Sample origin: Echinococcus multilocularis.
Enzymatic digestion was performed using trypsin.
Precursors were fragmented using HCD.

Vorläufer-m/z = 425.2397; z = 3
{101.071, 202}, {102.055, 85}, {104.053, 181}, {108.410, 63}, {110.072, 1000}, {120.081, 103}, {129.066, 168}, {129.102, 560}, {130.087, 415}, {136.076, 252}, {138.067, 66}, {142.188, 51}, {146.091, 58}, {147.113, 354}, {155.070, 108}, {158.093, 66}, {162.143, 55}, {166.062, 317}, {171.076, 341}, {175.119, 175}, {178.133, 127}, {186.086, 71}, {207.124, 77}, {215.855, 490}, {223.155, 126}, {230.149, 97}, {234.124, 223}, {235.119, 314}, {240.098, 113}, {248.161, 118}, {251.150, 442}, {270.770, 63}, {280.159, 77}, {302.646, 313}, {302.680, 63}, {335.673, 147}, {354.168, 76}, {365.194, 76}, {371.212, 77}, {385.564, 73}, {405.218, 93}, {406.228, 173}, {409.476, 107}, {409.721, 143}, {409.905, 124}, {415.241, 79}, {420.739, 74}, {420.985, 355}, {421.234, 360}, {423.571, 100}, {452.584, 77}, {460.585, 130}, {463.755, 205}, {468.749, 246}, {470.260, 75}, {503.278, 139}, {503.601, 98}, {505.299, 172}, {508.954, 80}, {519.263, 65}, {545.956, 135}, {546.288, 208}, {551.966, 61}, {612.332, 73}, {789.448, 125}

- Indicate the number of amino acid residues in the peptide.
  12 amino acid residues.

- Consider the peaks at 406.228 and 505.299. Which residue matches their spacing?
  The residue mass of valine (V) is 99.068, which matches the gap of 99.071.

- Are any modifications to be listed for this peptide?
  Nope.

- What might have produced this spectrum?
  LHPHGQVVSATK [99%]

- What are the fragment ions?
  110.07 is H immonium, 129.10 is y1-H2O+, 251.15 is b2+, 130.09 is y1-NH3+, 147.11 is y1+, 463.76 is y9++, 101.07 is Q immonium, 406.23 is y4+, 505.30 is y5+, 335.67 is b6++, 503.28 is y10-H2O++, 223.16 is a2+, 789.45 is y8+, 248.16 is y2+, 230.15 is y2-H2O+

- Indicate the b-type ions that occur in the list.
  b2 and b6.

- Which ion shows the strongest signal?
  m/z 110.072 is H immonium: the immonium ion of histidine.